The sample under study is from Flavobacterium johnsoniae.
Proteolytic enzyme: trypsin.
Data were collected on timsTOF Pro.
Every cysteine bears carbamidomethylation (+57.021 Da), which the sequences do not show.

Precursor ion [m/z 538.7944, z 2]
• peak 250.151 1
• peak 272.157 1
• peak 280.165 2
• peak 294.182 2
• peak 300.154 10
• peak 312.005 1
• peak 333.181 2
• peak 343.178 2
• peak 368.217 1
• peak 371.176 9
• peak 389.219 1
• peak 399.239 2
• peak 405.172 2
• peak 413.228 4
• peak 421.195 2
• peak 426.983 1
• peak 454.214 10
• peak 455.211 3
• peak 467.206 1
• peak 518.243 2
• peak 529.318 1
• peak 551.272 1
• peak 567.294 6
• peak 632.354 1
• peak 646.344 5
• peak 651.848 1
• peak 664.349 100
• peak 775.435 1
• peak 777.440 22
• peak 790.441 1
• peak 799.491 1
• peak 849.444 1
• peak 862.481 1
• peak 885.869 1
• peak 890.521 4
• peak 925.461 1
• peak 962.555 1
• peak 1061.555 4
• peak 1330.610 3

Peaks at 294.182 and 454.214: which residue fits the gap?
The separation is 160.032, consistent with cysteine (C) with carbamidomethylation at residue mass 160.031.

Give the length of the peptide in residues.
The peptide has 9 residues.

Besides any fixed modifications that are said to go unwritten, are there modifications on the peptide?
No modification to report.

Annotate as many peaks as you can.
272.157 a3, 294.182 y2, 300.154 b3, 371.176 int(PLC), 389.219 y6^2+, 454.214 y3, 518.243 int(PLCF), 567.294 y4, 664.349 y5, 777.440 y6, 890.521 y7

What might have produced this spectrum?
GEIIPLCFK
Certainty: 0.99